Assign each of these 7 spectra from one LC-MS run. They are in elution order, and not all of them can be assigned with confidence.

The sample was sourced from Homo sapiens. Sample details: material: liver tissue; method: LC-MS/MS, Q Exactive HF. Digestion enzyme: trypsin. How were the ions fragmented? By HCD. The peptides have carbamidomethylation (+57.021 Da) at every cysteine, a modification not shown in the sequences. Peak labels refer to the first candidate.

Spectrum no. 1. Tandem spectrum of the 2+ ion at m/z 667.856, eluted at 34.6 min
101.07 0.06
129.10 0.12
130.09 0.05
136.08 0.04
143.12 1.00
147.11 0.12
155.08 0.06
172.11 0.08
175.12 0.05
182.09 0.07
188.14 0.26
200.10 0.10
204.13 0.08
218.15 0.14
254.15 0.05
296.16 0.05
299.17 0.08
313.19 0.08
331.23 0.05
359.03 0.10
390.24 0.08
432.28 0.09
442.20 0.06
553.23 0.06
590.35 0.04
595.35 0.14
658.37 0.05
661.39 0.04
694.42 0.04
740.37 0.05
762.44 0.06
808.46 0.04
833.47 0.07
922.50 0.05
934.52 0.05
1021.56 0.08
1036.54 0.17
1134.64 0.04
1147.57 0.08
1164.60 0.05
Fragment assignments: 101.07 -> a1, 129.10 -> y1-H2O, 130.09 -> y1-NH3, 147.11 -> y1, 172.11 -> a2, 182.09 -> b2-H2O, 200.10 -> b2, 204.13 -> y2, 296.16 -> b3-NH3, 313.19 -> b3, 390.24 -> y4, 590.35 -> y6, 658.37 -> precursor-H2O^2, 661.39 -> y7, 762.44 -> y8, 833.47 -> y9, 934.52 -> y10, 1021.56 -> y11, 1134.64 -> y12
ID: QALSTATATVSVGK picked at isotope +1
How sure: 90%
PTMs: none
Theoretical neutral mass: 1332.7249 Da

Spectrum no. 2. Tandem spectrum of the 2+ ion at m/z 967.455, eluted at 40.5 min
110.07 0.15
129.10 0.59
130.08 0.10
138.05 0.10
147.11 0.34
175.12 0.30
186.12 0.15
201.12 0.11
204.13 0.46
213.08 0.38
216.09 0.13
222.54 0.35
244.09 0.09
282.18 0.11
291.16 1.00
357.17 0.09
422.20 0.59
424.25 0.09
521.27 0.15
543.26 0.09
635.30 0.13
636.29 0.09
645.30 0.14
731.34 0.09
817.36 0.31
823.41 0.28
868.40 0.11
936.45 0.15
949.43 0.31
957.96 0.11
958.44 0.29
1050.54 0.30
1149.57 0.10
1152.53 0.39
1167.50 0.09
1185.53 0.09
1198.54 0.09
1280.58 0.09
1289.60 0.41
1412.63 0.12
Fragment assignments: 110.07 -> imm. H, 129.10 -> y1-H2O, 130.08 -> y1-NH3, 147.11 -> y1, 186.12 -> y2-H2O, 201.12 -> b2, 204.13 -> y2, 282.18 -> b3-H2O, 291.16 -> y3, 422.20 -> y4, 521.27 -> y5, 635.30 -> y6, 636.29 -> y12-H2O^2, 645.30 -> y12^2, 817.36 -> y15^2, 868.40 -> b8, 936.45 -> y9, 957.96 -> precursor-H2O^2, 958.44 -> precursor-NH3^2, 1152.53 -> y11, 1167.50 -> b11-H2O, 1185.53 -> b11, 1280.58 -> b12-H2O, 1289.60 -> y12, 1412.63 -> b13
ID: ISVTNEHSESTLNVMSGK picked at isotope +1
How sure: 90%
PTMs: none
Theoretical neutral mass: 1931.9259 Da

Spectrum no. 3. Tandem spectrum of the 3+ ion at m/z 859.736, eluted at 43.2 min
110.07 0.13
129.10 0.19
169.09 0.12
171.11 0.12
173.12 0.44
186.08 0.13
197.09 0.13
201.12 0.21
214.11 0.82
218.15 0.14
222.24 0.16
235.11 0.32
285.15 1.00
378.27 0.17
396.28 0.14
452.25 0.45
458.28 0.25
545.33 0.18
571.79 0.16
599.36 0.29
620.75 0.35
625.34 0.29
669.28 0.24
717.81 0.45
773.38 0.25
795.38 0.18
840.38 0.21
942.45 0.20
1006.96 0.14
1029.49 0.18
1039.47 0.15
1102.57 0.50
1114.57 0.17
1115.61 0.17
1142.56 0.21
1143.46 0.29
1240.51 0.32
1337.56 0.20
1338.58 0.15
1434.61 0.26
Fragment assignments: 110.07 -> imm. H, 173.12 -> a2
ID: TVTIEN[Deamidated]HPHLPPPPMCSVHPCR
How sure: 50%
Other candidates: TVTIENHPHLPPPPMCSVHPCR picked at isotope +1 10%
Either deamidation, or the instrument picked a heavier isotope.

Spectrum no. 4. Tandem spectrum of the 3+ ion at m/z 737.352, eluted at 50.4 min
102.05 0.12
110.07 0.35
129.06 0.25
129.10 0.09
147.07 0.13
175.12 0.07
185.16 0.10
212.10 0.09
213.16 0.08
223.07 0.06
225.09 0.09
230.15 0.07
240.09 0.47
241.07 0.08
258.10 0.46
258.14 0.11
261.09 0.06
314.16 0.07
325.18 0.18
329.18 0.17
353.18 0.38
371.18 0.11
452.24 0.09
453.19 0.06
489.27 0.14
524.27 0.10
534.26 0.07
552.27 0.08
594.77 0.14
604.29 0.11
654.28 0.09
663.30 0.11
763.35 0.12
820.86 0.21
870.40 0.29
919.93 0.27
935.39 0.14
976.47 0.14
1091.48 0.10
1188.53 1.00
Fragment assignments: 102.05 -> a1, 110.07 -> imm. H, 175.12 -> y1, 185.16 -> IV-CO internal, 213.16 -> IV internal, 225.09 -> SH internal, 240.09 -> b2-H2O, 258.10 -> b2, 314.16 -> VVD internal, 353.18 -> b3-H2O, 371.18 -> b3, 452.24 -> b4-H2O, 489.27 -> y4, 594.77 -> y11^2, 604.29 -> y5, 654.28 -> y12-H2O^2, 663.30 -> y12^2, 763.35 -> y14^2, 820.86 -> y15^2, 870.40 -> y16^2, 919.93 -> y17^2, 935.39 -> y8, 976.47 -> y18^2, 1091.48 -> y10, 1188.53 -> y11
ID: EQIVVDLSHPGVSEDDQVSR picked at isotope +1
How sure: 90%
PTMs: none
Theoretical neutral mass: 2208.0659 Da

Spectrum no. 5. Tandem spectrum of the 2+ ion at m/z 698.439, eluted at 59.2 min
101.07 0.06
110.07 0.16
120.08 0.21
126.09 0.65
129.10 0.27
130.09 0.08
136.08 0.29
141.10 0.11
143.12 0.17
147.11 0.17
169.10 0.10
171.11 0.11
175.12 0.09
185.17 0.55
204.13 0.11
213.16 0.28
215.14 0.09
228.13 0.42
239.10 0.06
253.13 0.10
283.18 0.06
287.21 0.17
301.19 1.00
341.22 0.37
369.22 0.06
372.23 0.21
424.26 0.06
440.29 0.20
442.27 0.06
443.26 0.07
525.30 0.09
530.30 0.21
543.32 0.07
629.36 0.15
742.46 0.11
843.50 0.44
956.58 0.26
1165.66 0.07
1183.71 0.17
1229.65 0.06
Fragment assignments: 126.09 -> imm. K(ac)-NH3, 129.10 -> y1-H2O, 130.09 -> y1-NH3, 141.10 -> AP-CO internal, 143.12 -> imm. K(ac), 147.11 -> y1, 169.10 -> AP internal, 171.11 -> LG internal, 185.17 -> a2, 204.13 -> y2, 213.16 -> b2, 215.14 -> IT internal, 228.13 -> GK[Acetyl] internal, 283.18 -> y3-H2O, 301.19 -> y3, 341.22 -> LGK[Acetyl] internal, 372.23 -> y4, 440.29 -> b4, 442.27 -> GK[Acetyl]IT internal, 443.26 -> y5, 530.30 -> y6, 629.36 -> y7, 843.50 -> y9, 956.58 -> y10, 1183.71 -> y12
ID: VLGK[Acetyl]ITLVSAAPGK
How sure: 55%
Other candidates: [Acetyl]-VLGKITLVSAAPGK 35%
Same sequence; the site is what is uncertain.

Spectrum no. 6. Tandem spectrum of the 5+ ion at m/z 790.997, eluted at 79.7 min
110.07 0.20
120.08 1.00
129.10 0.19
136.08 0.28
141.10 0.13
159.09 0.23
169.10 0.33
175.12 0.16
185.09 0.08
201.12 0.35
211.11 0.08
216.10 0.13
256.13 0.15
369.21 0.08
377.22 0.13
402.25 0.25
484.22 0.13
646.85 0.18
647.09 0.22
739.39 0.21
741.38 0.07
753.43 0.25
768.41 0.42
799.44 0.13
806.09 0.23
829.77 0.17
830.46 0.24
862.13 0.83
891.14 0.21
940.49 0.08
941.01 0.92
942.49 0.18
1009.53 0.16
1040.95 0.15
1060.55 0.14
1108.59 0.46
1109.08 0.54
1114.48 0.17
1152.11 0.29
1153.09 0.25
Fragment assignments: 110.07 -> imm. H, 120.08 -> imm. F, 141.10 -> PA-CO internal, 159.09 -> imm. W, 169.10 -> PA internal, 175.12 -> y1, 185.09 -> SP internal, 201.12 -> a2, 211.11 -> b2-H2O, 216.10 -> SQ internal, 256.13 -> SPA internal, 369.21 -> SPAI internal, 402.25 -> y3, 739.39 -> y20^3, 768.41 -> y21^3, 799.44 -> y14^2, 806.09 -> y22^3, 829.77 -> y23^3, 862.13 -> y24^3, 891.14 -> y25^3, 941.01 -> y17^2, 1009.53 -> y18^2, 1108.59 -> y20^2, 1114.48 -> b10-H2O, 1152.11 -> y21^2
ID: EVDWSQNTATFSPAISPTHPGEGLVLRPLCTADLNR picked at isotope +1
How sure: 90%
PTMs: only the fixed ones
Theoretical neutral mass: 3948.9428 Da

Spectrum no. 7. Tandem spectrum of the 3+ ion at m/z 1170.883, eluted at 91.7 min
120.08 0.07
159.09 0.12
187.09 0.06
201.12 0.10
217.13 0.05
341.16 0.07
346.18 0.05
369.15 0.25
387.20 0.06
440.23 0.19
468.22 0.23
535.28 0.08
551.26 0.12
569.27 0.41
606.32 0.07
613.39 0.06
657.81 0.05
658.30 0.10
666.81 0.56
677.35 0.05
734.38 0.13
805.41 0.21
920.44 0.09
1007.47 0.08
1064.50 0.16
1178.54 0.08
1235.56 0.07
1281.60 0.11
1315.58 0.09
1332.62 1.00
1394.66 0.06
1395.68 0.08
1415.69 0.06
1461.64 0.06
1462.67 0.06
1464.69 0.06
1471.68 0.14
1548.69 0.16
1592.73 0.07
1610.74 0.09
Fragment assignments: 120.08 -> imm. F, 159.09 -> imm. W, 201.12 -> VT internal, 341.16 -> a3, 346.18 -> TPF internal, 369.15 -> b3, 387.20 -> WVT internal, 440.23 -> a4, 468.22 -> b4, 535.28 -> y5, 551.26 -> b5-H2O, 569.27 -> b5, 606.32 -> y6, 657.81 -> y15-H2O^2, 658.30 -> y15-NH3^2, 666.81 -> y15^2, 677.35 -> y7, 734.38 -> y8, 805.41 -> y9, 920.44 -> y10, 1007.47 -> y11, 1064.50 -> y12, 1178.54 -> y13, 1235.56 -> y14, 1315.58 -> y15-NH3, 1332.62 -> y15, 1461.64 -> y16, 1462.67 -> y30-H2O^2, 1471.68 -> y30^2, 1548.69 -> y17
ID: [Gln->pyro-Glu]-QAWVTPFTSGDKIGCFALSEPGNGSDAGAASTTAR
How sure: 90%
PTMs: cyclisation to pyroglutamate on the N-terminus
Theoretical neutral mass: 3509.6158 Da